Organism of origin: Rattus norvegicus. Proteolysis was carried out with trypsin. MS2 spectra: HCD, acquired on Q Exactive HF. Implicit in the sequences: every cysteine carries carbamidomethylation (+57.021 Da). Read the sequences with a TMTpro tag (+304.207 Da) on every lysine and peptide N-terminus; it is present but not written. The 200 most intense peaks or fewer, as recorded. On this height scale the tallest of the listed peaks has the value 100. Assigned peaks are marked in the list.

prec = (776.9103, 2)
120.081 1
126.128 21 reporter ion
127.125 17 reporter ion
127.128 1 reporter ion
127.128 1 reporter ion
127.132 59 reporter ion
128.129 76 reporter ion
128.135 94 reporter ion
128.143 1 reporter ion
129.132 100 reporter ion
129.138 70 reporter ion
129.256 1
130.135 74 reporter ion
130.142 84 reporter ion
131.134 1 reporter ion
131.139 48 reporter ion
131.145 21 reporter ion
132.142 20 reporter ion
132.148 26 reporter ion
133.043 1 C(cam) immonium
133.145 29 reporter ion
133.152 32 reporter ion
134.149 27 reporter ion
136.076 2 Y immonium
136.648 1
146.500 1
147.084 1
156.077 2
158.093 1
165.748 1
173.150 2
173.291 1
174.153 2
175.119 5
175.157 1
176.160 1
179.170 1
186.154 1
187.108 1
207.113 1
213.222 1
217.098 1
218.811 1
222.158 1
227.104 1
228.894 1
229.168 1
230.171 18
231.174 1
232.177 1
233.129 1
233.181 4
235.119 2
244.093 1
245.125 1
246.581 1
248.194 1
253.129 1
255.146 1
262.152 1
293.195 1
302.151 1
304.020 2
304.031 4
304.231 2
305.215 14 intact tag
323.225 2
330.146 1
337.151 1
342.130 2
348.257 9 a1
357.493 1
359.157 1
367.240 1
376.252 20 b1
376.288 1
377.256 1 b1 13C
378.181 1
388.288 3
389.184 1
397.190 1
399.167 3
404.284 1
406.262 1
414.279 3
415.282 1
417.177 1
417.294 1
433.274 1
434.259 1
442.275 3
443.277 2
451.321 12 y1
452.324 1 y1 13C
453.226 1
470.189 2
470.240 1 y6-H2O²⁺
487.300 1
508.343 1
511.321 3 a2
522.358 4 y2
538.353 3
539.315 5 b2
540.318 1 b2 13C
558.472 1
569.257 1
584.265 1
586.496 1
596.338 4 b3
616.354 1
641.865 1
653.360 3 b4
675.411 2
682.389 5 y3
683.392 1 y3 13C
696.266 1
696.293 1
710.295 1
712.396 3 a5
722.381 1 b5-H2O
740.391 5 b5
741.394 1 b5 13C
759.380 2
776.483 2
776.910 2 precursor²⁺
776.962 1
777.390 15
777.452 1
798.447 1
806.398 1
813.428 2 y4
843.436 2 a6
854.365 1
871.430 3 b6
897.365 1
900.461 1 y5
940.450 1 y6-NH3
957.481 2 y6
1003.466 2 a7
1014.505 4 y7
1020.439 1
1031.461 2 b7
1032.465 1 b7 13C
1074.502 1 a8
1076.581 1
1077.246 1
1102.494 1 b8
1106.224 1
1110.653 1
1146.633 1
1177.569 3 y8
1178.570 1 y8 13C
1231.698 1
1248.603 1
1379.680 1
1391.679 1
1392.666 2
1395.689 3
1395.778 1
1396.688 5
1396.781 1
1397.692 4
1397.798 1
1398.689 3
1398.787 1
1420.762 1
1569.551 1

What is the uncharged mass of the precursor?
1551.806 Da, from (m/z − 1.00728) × 2.

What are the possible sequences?
1. AYGGSMCAK - 99%

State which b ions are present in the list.
b1, b2, b3, b4, b5, b6, b7 and b8.